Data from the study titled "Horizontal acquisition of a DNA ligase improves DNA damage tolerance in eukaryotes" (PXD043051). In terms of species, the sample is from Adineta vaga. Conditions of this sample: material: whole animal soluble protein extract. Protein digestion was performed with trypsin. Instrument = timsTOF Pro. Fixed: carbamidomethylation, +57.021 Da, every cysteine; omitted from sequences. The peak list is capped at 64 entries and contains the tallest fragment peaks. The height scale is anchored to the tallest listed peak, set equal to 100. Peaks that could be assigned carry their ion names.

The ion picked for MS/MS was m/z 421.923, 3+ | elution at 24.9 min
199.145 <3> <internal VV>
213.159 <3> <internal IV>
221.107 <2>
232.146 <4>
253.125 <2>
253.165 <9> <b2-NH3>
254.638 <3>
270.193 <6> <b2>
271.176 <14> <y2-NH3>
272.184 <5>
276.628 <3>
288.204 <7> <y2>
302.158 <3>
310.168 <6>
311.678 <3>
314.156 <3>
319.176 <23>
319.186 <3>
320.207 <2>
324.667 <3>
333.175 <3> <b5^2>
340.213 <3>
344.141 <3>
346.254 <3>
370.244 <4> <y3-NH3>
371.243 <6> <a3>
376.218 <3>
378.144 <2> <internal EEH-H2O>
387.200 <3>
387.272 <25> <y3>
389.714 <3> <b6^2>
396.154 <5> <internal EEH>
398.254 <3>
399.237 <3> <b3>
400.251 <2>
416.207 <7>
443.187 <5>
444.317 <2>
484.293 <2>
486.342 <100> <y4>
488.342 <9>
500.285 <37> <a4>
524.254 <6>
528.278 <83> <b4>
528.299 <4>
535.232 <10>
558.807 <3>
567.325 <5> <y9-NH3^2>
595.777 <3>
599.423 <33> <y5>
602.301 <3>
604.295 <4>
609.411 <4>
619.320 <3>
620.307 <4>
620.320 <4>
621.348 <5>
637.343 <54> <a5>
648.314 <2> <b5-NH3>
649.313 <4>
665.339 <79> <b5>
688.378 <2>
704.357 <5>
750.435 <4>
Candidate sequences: {"LREEHIVVLR": "secure"}
Mods: none | Share of listed intensity explained: 73% | Cleavages seen: 7 of 9